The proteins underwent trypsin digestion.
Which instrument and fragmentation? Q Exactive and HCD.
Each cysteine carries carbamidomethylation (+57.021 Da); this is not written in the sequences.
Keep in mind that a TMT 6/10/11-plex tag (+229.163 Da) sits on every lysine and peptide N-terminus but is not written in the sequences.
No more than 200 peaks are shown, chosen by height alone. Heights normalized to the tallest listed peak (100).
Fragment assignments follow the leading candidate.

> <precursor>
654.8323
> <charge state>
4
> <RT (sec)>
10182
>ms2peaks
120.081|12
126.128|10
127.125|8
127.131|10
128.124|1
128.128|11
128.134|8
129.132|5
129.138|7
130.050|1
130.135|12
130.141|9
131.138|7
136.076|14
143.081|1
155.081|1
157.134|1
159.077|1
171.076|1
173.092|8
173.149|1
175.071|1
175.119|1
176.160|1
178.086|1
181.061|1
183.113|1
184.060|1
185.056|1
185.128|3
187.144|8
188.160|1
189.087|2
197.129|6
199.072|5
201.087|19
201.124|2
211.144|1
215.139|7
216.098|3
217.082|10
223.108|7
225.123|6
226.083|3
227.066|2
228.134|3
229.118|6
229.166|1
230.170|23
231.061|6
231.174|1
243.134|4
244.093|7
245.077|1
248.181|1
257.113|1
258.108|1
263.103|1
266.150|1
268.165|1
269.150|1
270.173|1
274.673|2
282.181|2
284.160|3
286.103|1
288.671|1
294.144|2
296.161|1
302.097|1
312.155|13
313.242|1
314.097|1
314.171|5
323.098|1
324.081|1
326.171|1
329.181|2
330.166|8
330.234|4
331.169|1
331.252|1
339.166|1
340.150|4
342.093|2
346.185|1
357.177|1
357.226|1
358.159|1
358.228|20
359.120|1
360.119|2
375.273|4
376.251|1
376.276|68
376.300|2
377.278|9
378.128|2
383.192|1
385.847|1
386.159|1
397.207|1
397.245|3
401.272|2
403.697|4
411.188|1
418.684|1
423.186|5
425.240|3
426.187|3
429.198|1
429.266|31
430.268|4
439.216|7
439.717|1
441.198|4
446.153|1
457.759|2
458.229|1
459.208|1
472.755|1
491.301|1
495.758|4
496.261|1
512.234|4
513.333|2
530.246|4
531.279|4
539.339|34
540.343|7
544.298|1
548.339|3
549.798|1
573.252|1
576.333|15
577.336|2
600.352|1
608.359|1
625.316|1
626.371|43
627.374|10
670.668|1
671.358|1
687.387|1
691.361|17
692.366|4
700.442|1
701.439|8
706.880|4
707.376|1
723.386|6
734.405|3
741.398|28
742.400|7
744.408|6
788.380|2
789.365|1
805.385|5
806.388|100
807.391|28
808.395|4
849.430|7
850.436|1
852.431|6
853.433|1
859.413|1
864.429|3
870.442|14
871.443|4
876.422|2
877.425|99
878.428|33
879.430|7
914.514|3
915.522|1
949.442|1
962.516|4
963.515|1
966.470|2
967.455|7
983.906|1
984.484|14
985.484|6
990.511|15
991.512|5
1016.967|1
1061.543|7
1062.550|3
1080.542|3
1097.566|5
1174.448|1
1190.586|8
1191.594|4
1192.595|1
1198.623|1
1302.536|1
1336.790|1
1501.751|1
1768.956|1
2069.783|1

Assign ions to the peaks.
120.081 F immonium, 126.128 reporter ion, 127.125 reporter ion, 127.131 reporter ion, 128.124 reporter ion, 128.128 reporter ion, 128.134 reporter ion, 129.132 reporter ion, 129.138 reporter ion, 130.135 reporter ion, 130.141 reporter ion, 131.138 reporter ion, 136.076 Y immonium, 157.134 internal AI-28, 173.092 internal AE-28, 185.128 internal AI, 187.144 internal TL-28, 189.087 internal DT-28, 197.129 internal TL-18, 199.072 internal DT-18, 201.087 internal AE, 201.124 internal LD-28, 215.139 internal TL, 216.098 internal NE-28, 217.082 internal DT, 225.123 internal EL-18, 226.083 internal NE-18, 227.066 internal ED-18, 228.134 internal LN, 229.118 internal LD, 230.170 intact tag, 231.061 internal DD, 231.174 intact tag isotope, 243.134 internal EL, 244.093 internal NE, 245.077 internal ED, 263.103 internal FD, 270.173 y2^2+, 296.161 internal IAE-18, 302.097 internal DDA, 312.155 internal LDT-18, 314.171 internal IAE, 329.181 internal TLN, 330.166 internal LDT, 330.234 a1, 331.169 internal LDT isotope, 339.166 internal LNE-18, 340.150 internal ELD-18, 357.177 internal LNE, 358.159 internal ELD, 358.228 b1, 359.120 internal NED, 376.276 y1, 377.278 y1 isotope, 378.128 internal FDD, 401.272 a2, 429.198 internal AELD, 429.266 b2, 430.268 b2 isotope, 446.153 internal NEDS, 459.208 internal ELDT, 539.339 y2, 540.343 y2 isotope, 548.339 a3, 576.333 b3, 577.336 b3 isotope, 608.359 y3-18, 626.371 y3, 627.374 y3 isotope, 691.361 b4, 692.366 b4 isotope, 723.386 y4-18, 741.398 y4, 742.400 y4 isotope, 788.380 b5-18, 789.365 b5-17, 805.385 y12-17^2+, 806.388 b5, 807.391 b5 isotope, 808.395 b5 2nd isotope, 849.430 a6, 850.436 a6 isotope, 852.431 y5-18, 853.433 y5-18 isotope, 859.413 b6-18, 870.442 y5, 871.443 y5 isotope, 877.425 b6, 878.428 b6 isotope, 879.430 b6 2nd isotope, 962.516 a7, 963.515 a7 isotope, 966.470 y6-18, 967.455 y6-17, 984.484 y6, 985.484 y6 isotope, 990.511 b7, 991.512 b7 isotope, 1061.543 b8, 1062.550 b8 isotope, 1080.542 y7-17, 1097.566 y7, 1190.586 b9, 1191.594 b9 isotope, 1192.595 b9 2nd isotope, 1198.623 y8

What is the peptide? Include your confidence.
QAFDDAIAELDTLNEDSYK 99%